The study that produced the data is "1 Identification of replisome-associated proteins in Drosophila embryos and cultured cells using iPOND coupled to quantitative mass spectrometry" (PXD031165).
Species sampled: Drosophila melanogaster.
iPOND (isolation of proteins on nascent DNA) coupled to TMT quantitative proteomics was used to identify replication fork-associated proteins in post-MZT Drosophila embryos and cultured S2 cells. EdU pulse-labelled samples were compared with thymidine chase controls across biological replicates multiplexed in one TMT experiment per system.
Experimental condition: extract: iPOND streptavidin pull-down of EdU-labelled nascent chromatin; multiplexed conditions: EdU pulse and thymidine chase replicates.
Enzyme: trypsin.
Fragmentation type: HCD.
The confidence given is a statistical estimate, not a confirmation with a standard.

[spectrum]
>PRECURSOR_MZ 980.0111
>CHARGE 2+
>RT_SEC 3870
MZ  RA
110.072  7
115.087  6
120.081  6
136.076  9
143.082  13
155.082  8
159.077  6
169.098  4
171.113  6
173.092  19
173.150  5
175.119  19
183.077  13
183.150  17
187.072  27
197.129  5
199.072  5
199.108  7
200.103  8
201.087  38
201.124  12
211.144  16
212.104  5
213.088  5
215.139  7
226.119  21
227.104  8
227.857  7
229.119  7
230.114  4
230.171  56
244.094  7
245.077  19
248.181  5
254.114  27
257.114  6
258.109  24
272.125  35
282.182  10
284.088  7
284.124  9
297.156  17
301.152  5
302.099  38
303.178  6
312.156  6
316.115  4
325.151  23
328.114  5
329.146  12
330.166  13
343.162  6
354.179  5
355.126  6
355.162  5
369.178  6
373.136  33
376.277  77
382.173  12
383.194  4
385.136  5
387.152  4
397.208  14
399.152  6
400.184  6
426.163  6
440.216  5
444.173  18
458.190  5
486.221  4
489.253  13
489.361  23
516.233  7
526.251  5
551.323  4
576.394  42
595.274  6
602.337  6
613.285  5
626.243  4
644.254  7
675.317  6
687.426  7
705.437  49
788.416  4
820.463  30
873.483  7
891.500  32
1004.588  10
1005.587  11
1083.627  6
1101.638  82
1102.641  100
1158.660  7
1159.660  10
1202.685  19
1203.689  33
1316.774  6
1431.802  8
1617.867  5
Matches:
1. EAAAGEDITPLADESIK(+229.16) (prob. 99%)
Formula: C81[13C]4H140N19[15N]O32; Bond coverage: 14 of 16; Protein match: A-kinase anchor protein 200 (Akap200, Q9VLL3); Location: 103-119; Stretches of unproven order: E1-A2, E6-D7
Fragment assignments: y1 +K(+229.16) 376.277, y2 +I 489.361, y3 +S 576.394, y4 +E 705.437, y5 +D 820.463, y6 +A 891.500, y7 +L 1004.588, y8 +P 1101.638, y8(2+) 551.323, y9 +T 1202.685, b2 +EA 201.087, b3 +A 272.125, b4 +A 343.162, b5 +G 400.184, b7 +ED 644.254, y4-H2O 687.426, y6-H2O 873.483, y8-H2O 1083.627, b2-H2O 183.077, b3-H2O 254.114, b4-H2O 325.151, b5-H2O 382.173, b7-H2O 626.243, a2 173.092, AA-CO internal 115.087, AA internal 143.082, GE-CO internal 159.077, TP-CO internal 171.113, PL-CO internal 183.150, GE internal 187.072, IT-H2O internal 197.129, TP internal 199.108, AAG internal 200.103, SI internal 201.124, PL internal 211.144, IT internal 215.139, DI internal 229.119, ED internal 245.077, AGE internal 258.109, PLA internal 282.182, GED-H2O internal 284.088, GED internal 302.099, DIT-H2O internal 312.156, ADE internal 316.115, AAGE internal 329.146, DIT internal 330.166, AGED internal 373.136, PLAD internal 397.208, PLADE internal 526.251, PLADES internal 613.285, cleaved tag 230.171, y7 M+1 1005.587, y8 M+1 1102.641